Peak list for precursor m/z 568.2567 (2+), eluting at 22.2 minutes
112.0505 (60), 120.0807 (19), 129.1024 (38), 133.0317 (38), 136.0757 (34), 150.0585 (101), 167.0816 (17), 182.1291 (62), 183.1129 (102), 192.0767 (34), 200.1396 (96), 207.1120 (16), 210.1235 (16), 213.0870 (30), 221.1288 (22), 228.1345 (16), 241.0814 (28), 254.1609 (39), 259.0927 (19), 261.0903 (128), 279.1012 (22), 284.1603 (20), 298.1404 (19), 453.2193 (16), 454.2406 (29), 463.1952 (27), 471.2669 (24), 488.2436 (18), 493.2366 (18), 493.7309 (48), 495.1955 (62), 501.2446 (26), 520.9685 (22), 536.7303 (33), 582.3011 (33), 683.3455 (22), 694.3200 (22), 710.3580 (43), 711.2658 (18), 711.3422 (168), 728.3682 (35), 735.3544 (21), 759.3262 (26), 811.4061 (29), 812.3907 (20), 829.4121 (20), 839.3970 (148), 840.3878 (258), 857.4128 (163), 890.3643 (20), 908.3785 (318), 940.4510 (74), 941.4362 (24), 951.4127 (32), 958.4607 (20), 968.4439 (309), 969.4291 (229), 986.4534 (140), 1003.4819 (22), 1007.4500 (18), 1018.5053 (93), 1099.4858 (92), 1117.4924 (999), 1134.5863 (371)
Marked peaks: 150.0585 y1 | 200.1396 a2 | 210.1235 b2-H2O | 228.1345 b2 | 241.0814 internal-EE-H2O | 259.0927 internal-EE | 261.0903 y2-H2O | 279.1012 y2 | 298.1404 b3-NH3 | 454.2406 b4-NH3 | 471.2669 b4 | 493.7309 b8 2+ | 501.2446 internal-SRQE | 582.3011 b5-NH3 | 710.3580 b6-H2O | 711.3422 b6-NH3 | 728.3682 b6 | 829.4121 a7 | 839.3970 b7-H2O | 840.3878 b7-NH3 | 857.4128 b7 | 890.3643 y7-H2O | 908.3785 y7 | 958.4607 a8 | 968.4439 b8-H2O | 969.4291 b8-NH3 | 986.4534 b8 | 1007.4500 y8
Top hit: QVSRQEEEM
Chance of being right: 99%
Mods: none
Explained intensity: 49%
Backbone bonds with an ion: 6 of 8
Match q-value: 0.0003
From protein: Myosin-9 (MYH9, P35579)
Residues: 839-847

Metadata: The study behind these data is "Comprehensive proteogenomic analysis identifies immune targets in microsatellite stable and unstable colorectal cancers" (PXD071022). Derived from Homo sapiens. Sample conditions: material: primary tumor tissue (large intestine); clinical group: colorectal adenocarcinoma; extract: HLA class I peptides (W6/32 immunoprecipitation). No protease digestion was performed before the peptides were measured. Spectrometer: Orbitrap Ascend.